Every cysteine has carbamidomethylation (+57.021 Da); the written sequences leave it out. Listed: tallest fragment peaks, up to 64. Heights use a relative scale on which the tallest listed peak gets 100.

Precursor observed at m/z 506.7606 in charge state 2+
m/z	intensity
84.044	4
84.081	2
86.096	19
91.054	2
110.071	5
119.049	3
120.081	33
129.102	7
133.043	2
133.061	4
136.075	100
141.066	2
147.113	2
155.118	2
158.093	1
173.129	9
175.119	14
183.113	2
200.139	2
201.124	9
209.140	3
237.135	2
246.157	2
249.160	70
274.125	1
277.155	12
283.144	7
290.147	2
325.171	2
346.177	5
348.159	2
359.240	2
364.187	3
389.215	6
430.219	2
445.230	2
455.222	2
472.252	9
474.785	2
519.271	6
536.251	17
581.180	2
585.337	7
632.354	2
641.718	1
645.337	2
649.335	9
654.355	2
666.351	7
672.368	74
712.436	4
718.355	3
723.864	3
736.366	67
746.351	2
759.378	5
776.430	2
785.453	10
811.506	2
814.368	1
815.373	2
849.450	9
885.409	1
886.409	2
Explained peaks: 175.119 [y1], 290.147 [y2], 389.215 [y3], 536.251 [y4], 649.335 [y5], 325.171 [y5^2], 736.366 [y6], 849.450 [y7], 277.155 [b2], 364.187 [b3], 158.093 [y1-NH3], 472.252 [y4-CH4SO], 585.337 [y5-CH4SO], 672.368 [y6-CH4SO], 718.355 [y6-H2O], 785.453 [y7-CH4SO], 346.177 [b3-H2O], 249.160 [a2], 173.129 [int. LS-CO], 183.113 [int. LS-H2O], 201.124 [int. LS], 348.159 [int. SIM[Oxidation]], 86.096 [L/I immonium], 136.075 [Y immonium]
Call: YLSIM[Oxidation]VDR, very high
Molecular formula: C44H73N11O14S
Backbone bonds with an ion: 7 of 7
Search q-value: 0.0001
From protein: Carotene epsilon-monooxygenase, chloroplastic (KIW84_062084, A0A9D5A5C6)
Position in protein: 178-185
Neutral mass: 1011.507 Da
Order not shown by the fragments: none

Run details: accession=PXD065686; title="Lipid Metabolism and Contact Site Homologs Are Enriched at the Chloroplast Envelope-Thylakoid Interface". Species: Lathyrus oleraceus. Sample details: material: chloroplast membrane fraction; extract: sucrose gradient membrane fraction, in-gel tryptic digest. Enzymatic digestion was performed using trypsin. Instrument used: Orbitrap Eclipse.